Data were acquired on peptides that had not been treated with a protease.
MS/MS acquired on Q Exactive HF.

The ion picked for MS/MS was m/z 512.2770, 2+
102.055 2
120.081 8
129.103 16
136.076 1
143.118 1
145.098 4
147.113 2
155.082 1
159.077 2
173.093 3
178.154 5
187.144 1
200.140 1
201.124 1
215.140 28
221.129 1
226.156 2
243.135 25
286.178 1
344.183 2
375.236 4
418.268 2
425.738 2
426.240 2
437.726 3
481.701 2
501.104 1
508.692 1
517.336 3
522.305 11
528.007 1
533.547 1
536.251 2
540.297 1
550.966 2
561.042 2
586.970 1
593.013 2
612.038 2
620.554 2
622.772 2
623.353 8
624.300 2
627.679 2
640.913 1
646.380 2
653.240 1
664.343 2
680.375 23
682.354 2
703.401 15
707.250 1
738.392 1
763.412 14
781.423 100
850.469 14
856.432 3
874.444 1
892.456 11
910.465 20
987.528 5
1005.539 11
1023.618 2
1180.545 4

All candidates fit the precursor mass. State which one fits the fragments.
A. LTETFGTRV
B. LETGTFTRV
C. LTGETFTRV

It's B: LETGTFTRV. Match counts for b and y ions: 5 for A, 8 for B and 5 for C.

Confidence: almost certain, 99%
Fragment annotation: 781.423 y7 | 215.140 a2 | 243.135 b2 | 680.375 y6 | 910.465 y8 | 763.412 y7-H2O | 522.305 y4 | 892.456 y8-H2O | 623.353 y5 | 120.081 Imm-F | 375.236 y3 | 159.077 TG internal | 344.183 b3 | 102.055 Imm-E